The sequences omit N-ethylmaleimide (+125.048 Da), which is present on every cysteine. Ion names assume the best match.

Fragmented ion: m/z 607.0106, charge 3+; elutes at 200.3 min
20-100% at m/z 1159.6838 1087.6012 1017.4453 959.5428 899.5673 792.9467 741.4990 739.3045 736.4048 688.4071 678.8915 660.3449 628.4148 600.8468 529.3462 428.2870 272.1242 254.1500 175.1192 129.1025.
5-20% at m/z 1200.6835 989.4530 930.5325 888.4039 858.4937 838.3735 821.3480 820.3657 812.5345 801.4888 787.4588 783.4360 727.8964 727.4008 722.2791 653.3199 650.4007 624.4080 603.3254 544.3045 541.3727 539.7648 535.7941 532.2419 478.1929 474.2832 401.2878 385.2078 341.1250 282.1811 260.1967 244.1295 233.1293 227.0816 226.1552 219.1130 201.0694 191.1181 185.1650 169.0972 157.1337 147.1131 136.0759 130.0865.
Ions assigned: y1 +R at 175.1192 | y3 +II at 401.2878 | y4 +Q at 529.3462 | y5 +V at 628.4148 | y6 +L at 741.4990 | y7 +A at 812.5345 | y8 +S at 899.5673 | y10 +PY at 1159.6838 | y13(2+) +YDK at 783.4360 | b2 +(+26.02)-LN at 254.1500 | b4 +YD at 532.2419 | b9(2+) at 539.7648 | a2 at 226.1552 | imm. Y at 136.0759
Candidates, best first:
- (+26.02)-LNYDKPYSALVQIIR (90%)
Modified residues: an acetaldehyde adduct on the N-terminus | Intensity explained: 26% | Bonds covered: 10 of 14 | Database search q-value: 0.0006 | Measured neutral mass: 1818.010 Da | Order taken from the database: L1-N2, Y3-D4, P6-Y7

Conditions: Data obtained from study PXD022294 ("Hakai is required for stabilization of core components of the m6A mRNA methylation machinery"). The sample comes from Drosophila melanogaster. The digest was prepared with trypsin. The mass spectrometer used was Q Exactive Plus, with HCD as the fragmentation method.